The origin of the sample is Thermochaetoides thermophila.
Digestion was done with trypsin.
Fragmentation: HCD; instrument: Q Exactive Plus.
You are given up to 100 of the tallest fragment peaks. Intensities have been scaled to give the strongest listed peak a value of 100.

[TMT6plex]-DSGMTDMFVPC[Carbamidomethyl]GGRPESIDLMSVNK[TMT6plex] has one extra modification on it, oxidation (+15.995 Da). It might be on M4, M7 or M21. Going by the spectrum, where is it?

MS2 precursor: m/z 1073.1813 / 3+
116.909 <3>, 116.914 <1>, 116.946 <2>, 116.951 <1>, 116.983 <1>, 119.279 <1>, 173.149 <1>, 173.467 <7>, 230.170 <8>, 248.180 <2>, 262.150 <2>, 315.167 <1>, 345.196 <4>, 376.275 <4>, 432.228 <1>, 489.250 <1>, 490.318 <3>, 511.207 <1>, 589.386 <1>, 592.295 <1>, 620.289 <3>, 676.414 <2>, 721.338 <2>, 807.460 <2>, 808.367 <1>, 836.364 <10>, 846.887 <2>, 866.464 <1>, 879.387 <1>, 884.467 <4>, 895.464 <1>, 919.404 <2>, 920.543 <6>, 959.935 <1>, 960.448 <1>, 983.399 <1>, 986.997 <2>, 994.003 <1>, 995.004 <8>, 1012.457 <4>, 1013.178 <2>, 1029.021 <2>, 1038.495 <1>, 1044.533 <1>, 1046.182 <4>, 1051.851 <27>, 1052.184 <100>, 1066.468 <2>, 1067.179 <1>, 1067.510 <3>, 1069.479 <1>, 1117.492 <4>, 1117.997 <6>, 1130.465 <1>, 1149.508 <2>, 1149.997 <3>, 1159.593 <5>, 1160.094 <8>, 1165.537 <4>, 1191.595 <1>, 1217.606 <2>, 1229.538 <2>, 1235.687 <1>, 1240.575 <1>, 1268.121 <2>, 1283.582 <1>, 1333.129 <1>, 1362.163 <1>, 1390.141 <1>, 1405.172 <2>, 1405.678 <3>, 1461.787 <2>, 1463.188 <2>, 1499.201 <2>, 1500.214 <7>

The location is M7: [TMT6plex]-DSGMTDM[Oxidation]FVPC[Carbamidomethyl]GGRPESIDLMSVNK[TMT6plex]. The ion evidence from b4 at 620.289, b5 at 721.338 and b6 at 836.364 matches a modified M7 and not a modification on M4. On the basis of y6 at 920.543, y16^2+ at 995.004 and b9 at 1229.538, the site that fits is M7, not M21.

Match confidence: 99%
Peak identities: 376.275 is y1; 490.318 is y2; 589.386 is y3; 676.414 is y4; 807.460 is y5; 920.543 is y6; 1235.687 is y9; 1461.787 is y11; 866.464 is y14^2+; 995.004 is y16^2+; 1044.533 is y17^2+; 1191.595 is y19^2+; 345.196 is b1; 432.228 is b2; 489.250 is b3; 620.289 is b4; 721.338 is b5; 836.364 is b6; 983.399 is b7; 1130.465 is b8; 1229.538 is b9; 1149.508 is b19^2+; 1159.593 is y19-64^2+; 919.404 is b7-64; 1066.468 is b8-64; 1165.537 is b9-64; 592.295 is a4; 808.367 is a6; 1051.851 is p-64^3+; 1067.179 is p-18^3+; 1067.510 is p-17^3+; 230.170 is cleaved tag; 1160.094 is y19-64^2+ iso1